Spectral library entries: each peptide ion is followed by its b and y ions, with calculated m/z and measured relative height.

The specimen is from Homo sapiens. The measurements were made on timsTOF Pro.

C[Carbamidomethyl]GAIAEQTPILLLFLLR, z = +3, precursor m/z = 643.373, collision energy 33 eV
1097.7445 (38) (y9)
1000.6918 (83) (y8)
887.6077 (39) (y7)
831.3665 (40) (b8)
774.5236 (85) (y6)
730.3188 (34) (b7)
661.4396 (35) (y5)
602.2603 (45) (b6)
549.3759 (98) (y9²⁺)
548.3555 (95) (y4)
473.2177 (100) (b5)
402.1806 (47) (b4)
401.2871 (56) (y3)
289.0965 (79) (b3)

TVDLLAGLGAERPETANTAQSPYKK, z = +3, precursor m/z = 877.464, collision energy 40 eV
1101.5793 (26) (y21²⁺)
1045.0372 (13) (y20²⁺)
1009.5187 (53) (y19²⁺)
981.0080 (28) (y18²⁺)
924.4659 (50) (y17²⁺)
895.9552 (53) (y16²⁺)
795.9153 (64) (y14²⁺)
783.4611 (37) (b8)
750.4145 (28) (y6)
622.3559 (32) (y5)
598.8353 (42) (b12²⁺)
554.2933 (73) (y10²⁺)
542.3184 (100) (b5)

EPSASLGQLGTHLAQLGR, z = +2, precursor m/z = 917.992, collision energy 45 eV
1250.6964 (11) (y12)
1193.6749 (34) (y11)
1065.6163 (100) (y10)
1041.5211 (64) (b11)
952.5323 (32) (y9)
794.4631 (61) (y7)
770.3679 (47) (b8)
657.4042 (45) (y6)
642.3093 (35) (b7)
544.3202 (30) (y5)
472.2038 (28) (b5)

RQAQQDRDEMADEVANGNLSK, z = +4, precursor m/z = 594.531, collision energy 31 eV
931.4843 (36) (y9)
836.8708 (66) (b14²⁺)
802.4418 (45) (y8)
787.3366 (60) (b13²⁺)
727.3482 (62) (b6)
722.8153 (52) (b12²⁺)
703.3734 (67) (y7)
665.3019 (92) (b11²⁺)
632.3362 (66) (y6)
564.2631 (100) (b9²⁺)

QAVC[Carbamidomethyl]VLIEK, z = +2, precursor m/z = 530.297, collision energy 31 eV
931.5281 (100) (y8)
860.4910 (48) (y7)
761.4226 (48) (y6)
601.3920 (56) (y5)
502.3235 (31) (y4)
389.2395 (52) (y3)
299.1714 (59) (b3)

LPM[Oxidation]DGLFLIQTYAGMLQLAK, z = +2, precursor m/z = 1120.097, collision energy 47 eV
1336.7294 (38) (y12)
1223.6453 (40) (y11)
1144.6071 (73) (b10)
1016.5485 (53) (b9)
903.4645 (64) (b8)
831.4757 (100) (y8)
790.3804 (36) (b7)
760.4386 (53) (y7)
643.3120 (57) (b6)
572.3766 (70) (y5)
331.2340 (74) (y3)

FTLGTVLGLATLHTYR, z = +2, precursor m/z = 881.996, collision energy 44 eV
1344.7634 (30) (y12)
1243.7157 (55) (y11)
1144.6473 (82) (y10)
1031.5632 (70) (y9)
974.5418 (75) (y8)
861.4577 (93) (y7)
790.4206 (100) (y6)
732.4291 (59) (b7)
689.3729 (86) (y5)
619.3450 (51) (b6)
576.2889 (91) (y4)